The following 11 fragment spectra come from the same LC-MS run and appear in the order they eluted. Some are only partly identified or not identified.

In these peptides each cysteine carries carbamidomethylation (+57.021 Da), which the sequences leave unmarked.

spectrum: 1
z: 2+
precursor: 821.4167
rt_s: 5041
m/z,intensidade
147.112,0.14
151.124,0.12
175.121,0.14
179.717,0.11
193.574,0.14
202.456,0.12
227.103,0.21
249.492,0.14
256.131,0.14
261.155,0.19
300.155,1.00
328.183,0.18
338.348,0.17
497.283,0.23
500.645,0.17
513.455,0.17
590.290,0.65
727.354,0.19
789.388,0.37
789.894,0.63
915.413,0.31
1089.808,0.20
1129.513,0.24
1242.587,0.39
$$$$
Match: DAIVIDVGMHGSGQGGK with an M+1 precursor
Certainty: 0.90
Other candidates: n/a
Assigned peaks:
ion	m/z
y1	147.112
y3	261.155
b3	300.155
y7	590.290
y8	727.354
y10	915.413
y12	1129.513
y13	1242.587

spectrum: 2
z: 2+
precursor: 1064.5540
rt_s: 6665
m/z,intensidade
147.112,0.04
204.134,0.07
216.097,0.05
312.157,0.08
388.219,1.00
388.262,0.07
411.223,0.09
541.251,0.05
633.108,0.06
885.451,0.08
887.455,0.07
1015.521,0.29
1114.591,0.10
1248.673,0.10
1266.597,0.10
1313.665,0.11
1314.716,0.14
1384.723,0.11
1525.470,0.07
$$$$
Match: EISVSQVAAQVGASGQNIPSGK with an M+1 precursor
Certainty: 0.90
Other candidates: n/a
Assigned peaks:
ion	m/z
y1	147.112
y2	204.134
int SQ	216.097
b3-H2O	312.157
y4	388.219
b4-H2O	411.223
b9	885.451
y9	887.455
y11	1015.521
y12	1114.591
y14	1313.665
b15	1384.723

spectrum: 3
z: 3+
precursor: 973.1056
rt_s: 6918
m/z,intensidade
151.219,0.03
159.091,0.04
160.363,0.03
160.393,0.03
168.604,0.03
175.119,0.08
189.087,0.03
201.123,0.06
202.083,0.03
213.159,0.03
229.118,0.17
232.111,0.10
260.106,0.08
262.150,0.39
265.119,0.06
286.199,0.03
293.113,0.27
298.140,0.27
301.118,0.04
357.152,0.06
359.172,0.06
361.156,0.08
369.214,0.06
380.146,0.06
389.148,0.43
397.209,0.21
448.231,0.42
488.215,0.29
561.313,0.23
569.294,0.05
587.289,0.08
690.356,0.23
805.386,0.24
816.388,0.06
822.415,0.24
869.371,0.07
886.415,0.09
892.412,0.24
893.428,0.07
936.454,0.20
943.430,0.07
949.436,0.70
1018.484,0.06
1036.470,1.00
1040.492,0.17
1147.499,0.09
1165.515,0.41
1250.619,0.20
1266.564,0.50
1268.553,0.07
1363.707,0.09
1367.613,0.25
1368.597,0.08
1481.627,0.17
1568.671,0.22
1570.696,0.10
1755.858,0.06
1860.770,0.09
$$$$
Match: VECVVNNAGIYESNTTESGSDELWSR with an M+1 precursor
Certainty: 0.99
Other candidates: n/a
Assigned peaks:
ion	m/z
imm(W)	159.091
y1	175.119
a2	201.123
int SN	202.083
b2	229.118
int CV-CO	232.111
int CV	260.106
y2	262.150
int YE-CO	265.119
int YE	293.113
int NNAG	357.152
int CVV	359.172
a3	361.156
int YES	380.146
b3	389.148
y3	448.231
b4	488.215
y4	561.313
b5	587.289
y5	690.356
y6	805.386
b8-NH3	869.371
b8	886.415
y7	892.412
b9	943.430
y8	949.436
y9	1036.470
y10-H2O	1147.499
y10	1165.515
y11	1266.564
y12	1367.613
y13	1481.627
y14	1568.671
y16	1860.770

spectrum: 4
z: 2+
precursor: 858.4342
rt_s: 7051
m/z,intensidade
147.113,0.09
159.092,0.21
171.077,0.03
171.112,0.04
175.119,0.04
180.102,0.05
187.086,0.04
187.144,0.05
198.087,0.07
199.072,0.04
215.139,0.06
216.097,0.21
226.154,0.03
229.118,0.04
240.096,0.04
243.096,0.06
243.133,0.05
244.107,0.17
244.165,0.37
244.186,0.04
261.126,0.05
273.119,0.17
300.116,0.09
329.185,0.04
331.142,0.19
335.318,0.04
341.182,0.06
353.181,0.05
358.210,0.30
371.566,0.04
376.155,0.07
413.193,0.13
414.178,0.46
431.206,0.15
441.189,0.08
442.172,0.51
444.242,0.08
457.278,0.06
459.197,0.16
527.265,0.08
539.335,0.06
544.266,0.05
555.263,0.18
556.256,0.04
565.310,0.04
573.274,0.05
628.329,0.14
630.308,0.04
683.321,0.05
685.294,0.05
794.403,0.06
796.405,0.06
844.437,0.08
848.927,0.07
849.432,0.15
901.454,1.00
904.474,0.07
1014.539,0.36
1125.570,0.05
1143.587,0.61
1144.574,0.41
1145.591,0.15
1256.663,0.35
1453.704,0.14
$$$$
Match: QSGWIEIGGCGLVNPK with an M+1 precursor
Certainty: 0.99
Other candidates: n/a
Assigned peaks:
ion	m/z
y1	147.113
imm(W)	159.092
int IG	171.112
b2-H2O	198.087
b2-NH3	199.072
int IE-CO	215.139
b2	216.097
y2-H2O	226.154
int IE	243.133
int GW	244.107
y2	244.165
b3	273.119
int SGW	331.142
y3-NH3	341.182
y3	358.210
a4	431.206
b4-H2O	441.189
b4-NH3	442.172
y4	457.278
b4	459.197
b7-H2O	796.405
y8	844.437
prec-H2O(2+)	848.927
prec-H2O(2+) iso1	849.432
y9	901.454
y10	1014.539
y11-H2O	1125.570
y11	1143.587
y12	1256.663

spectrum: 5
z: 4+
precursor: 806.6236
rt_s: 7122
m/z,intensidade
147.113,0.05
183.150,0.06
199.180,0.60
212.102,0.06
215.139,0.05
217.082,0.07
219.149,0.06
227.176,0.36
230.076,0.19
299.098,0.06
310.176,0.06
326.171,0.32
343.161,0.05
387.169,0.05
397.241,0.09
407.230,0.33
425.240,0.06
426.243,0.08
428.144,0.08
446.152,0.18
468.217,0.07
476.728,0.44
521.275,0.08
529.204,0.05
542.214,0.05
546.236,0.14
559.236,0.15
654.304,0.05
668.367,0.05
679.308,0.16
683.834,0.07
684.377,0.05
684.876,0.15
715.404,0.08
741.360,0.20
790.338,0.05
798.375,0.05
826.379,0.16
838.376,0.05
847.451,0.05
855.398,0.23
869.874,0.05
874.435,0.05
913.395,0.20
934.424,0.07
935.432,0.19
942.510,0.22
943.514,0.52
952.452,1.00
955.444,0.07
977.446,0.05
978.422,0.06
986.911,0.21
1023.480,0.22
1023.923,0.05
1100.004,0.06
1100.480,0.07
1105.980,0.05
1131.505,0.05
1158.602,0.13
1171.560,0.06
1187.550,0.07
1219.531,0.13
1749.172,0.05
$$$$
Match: ILNDSEIIDFADHHAGTM(ox)AMAPNGYNPYK with an M+2 precursor
Certainty: 0.40
Other candidates: ILNDSEIIDFADHHAGTMAM(ox)APNGYNPYK with an M+2 precursor [0.40]; ILNDSEIIDFADHHSGTMAMAPNGYNPYK with an M+2 precursor [0.10]
Assigned peaks for the first candidate:
ion	m/z
y1	147.113
a2	199.180
int PN	212.102
int SE	217.082
b2	227.176
int ND	230.076
y2	310.176
int LND	343.161
y3	407.230
int NDSE	446.152
y8-NH3(2+)	468.217
y8(2+)	476.728
y4	521.275
b6-H2O	654.304
y6	741.360
y7-NH3	838.376
y7	855.398
y16(2+)	869.874
y8-NH3	935.432
y8	952.452
y18-H2O(2+)	986.911
y9	1023.480
b20(2+)	1100.004

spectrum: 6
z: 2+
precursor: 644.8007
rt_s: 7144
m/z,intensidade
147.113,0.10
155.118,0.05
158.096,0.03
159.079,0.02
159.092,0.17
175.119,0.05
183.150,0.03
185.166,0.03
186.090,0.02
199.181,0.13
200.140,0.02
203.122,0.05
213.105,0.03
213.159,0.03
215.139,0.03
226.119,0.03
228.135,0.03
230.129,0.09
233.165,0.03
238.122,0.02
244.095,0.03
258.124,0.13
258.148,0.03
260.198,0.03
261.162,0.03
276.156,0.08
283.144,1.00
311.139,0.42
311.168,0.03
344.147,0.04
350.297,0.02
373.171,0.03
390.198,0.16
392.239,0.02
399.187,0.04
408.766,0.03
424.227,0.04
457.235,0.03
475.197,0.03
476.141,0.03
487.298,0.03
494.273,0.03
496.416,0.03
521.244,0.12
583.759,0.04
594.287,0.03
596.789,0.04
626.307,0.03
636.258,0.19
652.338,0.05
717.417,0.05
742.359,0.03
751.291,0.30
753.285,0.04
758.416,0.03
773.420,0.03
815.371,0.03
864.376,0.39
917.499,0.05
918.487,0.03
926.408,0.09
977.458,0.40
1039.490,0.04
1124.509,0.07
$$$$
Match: YFLLDDMNEK with an M+1 precursor
Certainty: 0.99
Other candidates: n/a
Assigned peaks:
ion	m/z
y1	147.113
int FL-CO	233.165
int NE	244.095
y2-H2O	258.148
int FL	261.162
y2	276.156
a2	283.144
b2	311.139
int LDD	344.147
y3-NH3	373.171
y3	390.198
b3	424.227
int DDMN	476.141
y4	521.244
y5	636.258
b5	652.338
y6	751.291
y7	864.376
y8	977.458
y9	1124.509

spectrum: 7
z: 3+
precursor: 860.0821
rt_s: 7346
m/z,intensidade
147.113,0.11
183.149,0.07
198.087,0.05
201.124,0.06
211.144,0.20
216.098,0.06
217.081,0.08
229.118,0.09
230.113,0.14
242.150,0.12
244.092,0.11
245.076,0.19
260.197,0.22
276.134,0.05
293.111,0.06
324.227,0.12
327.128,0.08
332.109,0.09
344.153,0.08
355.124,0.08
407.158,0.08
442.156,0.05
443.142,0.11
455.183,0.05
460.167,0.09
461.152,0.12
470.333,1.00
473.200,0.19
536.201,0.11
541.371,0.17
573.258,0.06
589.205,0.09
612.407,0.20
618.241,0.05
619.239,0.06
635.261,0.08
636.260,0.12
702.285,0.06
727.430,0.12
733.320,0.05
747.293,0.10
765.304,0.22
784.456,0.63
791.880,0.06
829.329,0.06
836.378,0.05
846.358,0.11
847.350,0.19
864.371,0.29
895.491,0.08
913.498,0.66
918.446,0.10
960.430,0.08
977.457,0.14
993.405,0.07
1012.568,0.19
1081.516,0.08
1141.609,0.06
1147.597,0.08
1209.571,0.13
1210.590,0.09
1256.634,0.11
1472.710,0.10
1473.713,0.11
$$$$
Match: TQNEYEVIQSEDEVEGDAAPLLK with an M+1 precursor
Certainty: 0.99
Other candidates: n/a
Assigned peaks:
ion	m/z
y1	147.113
int PL-CO	183.149
int QS-H2O	198.087
int EV-CO	201.124
int PL	211.144
int QS	216.098
int SE	217.081
int EV	229.118
b2	230.113
int IQ	242.150
int NE	244.092
int ED	245.076
y2	260.197
int EY	293.111
int PLL	324.227
b3-NH3	327.128
int SED	332.109
b3	344.153
int NEY	407.158
b4-H2O	455.183
int QSED	460.167
int SEDE	461.152
y4	470.333
b4	473.200
int NEYE	536.201
y5	541.371
y6	612.407
b5-NH3	619.239
b5	636.260
y7	727.430
b6-H2O	747.293
b6	765.304
y8	784.456
y15-H2O(2+)	791.880
a7	836.378
b7-H2O	846.358
b7-NH3	847.350
b7	864.371
y9-H2O	895.491
y9	913.498
b8-NH3	960.430
b8	977.457
y10	1012.568
y11	1141.609
y12	1256.634
y14	1472.710
y14 iso1	1473.713

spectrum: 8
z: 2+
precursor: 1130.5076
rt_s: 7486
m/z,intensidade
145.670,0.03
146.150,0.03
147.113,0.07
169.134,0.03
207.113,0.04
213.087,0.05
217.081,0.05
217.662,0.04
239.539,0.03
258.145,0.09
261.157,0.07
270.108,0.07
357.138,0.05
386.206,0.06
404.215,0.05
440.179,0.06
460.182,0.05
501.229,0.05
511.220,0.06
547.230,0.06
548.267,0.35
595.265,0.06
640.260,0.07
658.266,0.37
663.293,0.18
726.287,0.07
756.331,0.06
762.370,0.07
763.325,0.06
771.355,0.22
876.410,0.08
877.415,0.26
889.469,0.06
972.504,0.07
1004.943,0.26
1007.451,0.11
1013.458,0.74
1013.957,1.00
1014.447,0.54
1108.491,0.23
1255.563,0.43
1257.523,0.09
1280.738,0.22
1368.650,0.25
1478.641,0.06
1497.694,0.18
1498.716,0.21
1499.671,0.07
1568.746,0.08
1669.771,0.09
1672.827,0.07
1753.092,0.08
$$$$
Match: FSPN(deam)GSTAEIFTMNVDGSEQK
Certainty: 0.90
Other candidates: n/a
Assigned peaks:
ion	m/z
y1	147.113
a2	207.113
int PN(deam)	213.087
int SE	217.081
y2-NH3	258.145
int PN(deam)G	270.108
y3-H2O	386.206
y3	404.215
y5	548.267
y6	663.293
y7	762.370
b8	763.325
y8	876.410
y19-NH3(2+)	1004.943
y9	1007.451
y19(2+)	1013.458
y19(2+) iso1	1013.957
y10	1108.491
y11	1255.563
y12	1368.650
y13	1497.694
y14	1568.746
y15	1669.771

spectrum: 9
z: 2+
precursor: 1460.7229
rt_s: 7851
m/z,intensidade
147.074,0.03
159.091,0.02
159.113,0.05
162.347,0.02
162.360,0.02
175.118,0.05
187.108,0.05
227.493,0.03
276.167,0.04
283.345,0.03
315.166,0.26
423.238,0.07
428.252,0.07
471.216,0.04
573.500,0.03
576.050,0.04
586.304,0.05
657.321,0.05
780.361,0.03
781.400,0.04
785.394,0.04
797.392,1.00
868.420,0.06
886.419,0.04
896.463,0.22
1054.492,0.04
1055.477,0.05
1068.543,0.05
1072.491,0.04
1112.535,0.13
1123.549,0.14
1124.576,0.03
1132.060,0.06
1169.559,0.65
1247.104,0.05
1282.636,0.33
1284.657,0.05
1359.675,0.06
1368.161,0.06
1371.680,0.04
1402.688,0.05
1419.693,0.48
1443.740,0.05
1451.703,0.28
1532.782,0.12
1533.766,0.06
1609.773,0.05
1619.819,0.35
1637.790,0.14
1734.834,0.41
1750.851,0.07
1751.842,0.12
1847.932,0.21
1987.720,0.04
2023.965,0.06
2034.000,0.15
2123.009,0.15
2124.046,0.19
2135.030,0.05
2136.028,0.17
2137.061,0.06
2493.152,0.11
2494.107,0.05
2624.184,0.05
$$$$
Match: SVQINDQTWIDSLHLGSEVPNYFTR with an M+1 precursor
Certainty: 0.99
Other candidates: n/a
Assigned peaks:
ion	m/z
imm(W)	159.091
a2	159.113
y1	175.118
b2	187.108
y2	276.167
b3	315.166
y3	423.238
b4	428.252
int QIND	471.216
y4	586.304
b6	657.321
y6-NH3	780.361
y6	797.392
b8-H2O	868.420
b8	886.419
y7	896.463
b9-H2O	1054.492
b9-NH3	1055.477
b9	1072.491
y9	1112.535
y19-NH3(2+)	1123.549
y19(2+)	1132.060
y10	1169.559
y11	1282.636
y12-NH3	1402.688
y12	1419.693
prec-NH3(2+)	1451.703
y13	1532.782
y14	1619.819
b14	1637.790
y15	1734.834
b15	1750.851
b15 iso1	1751.842
y16	1847.932
b18	2023.965
y17	2034.000
b19	2123.009
y18	2135.030
y18 iso1	2136.028

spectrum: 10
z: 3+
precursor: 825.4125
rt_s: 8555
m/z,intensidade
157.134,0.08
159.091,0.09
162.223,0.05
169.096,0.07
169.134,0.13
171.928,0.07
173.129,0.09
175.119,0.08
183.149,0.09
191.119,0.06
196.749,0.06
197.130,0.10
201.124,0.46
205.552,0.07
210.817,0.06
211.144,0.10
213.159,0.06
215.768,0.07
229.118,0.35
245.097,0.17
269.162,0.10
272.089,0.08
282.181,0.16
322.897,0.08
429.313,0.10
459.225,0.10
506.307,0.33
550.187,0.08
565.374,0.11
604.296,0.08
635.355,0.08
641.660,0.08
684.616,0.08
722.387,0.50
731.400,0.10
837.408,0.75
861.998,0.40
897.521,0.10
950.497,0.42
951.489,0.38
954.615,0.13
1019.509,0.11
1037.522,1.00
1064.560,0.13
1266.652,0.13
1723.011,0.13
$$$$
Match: DIYPM(ox)LTALSSDISLDSEIFAR with an M+1 precursor
Certainty: 0.90
Other candidates: n/a
Assigned peaks:
ion	m/z
y1	175.119
a2	201.124
b2	229.118
int PM(ox)	245.097
int PM(ox)LT	459.225
y4	506.307
y5	635.355
y6	722.387
y7	837.408
y8	950.497
y9-H2O	1019.509
y9	1037.522

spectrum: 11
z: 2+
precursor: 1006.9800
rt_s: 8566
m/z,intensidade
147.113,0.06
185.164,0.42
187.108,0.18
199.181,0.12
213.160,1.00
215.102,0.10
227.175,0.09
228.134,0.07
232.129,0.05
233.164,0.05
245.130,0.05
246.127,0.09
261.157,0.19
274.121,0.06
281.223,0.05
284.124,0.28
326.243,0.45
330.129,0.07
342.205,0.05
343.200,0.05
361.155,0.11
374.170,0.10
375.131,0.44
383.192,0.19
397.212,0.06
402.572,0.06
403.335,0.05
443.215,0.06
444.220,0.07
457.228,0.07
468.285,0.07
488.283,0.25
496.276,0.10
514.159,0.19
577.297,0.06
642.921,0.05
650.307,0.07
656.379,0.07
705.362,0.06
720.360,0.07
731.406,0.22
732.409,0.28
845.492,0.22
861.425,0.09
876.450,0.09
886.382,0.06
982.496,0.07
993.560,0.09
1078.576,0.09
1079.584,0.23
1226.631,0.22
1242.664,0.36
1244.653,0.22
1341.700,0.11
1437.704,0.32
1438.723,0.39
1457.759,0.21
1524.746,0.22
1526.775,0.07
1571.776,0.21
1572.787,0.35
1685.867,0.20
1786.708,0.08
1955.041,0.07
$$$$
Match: DVCLSPNPFEYLMLADK with an M+1 precursor
Certainty: 0.99
Other candidates: n/a
Assigned peaks:
ion	m/z
y1	147.113
a2	187.108
b2	215.102
b3	375.131
y5	577.297
y8	982.496
y10	1226.631
y12	1437.704
y13	1524.746

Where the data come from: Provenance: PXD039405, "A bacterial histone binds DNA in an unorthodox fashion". Recorded for this sample: organism: Bdellovibrio bacteriovorus; material: cells; extract: whole cell extract; method: Q Exactive, HCD, 120 min gradient. Protein digestion was performed with trypsin. Fragmentation mode: HCD.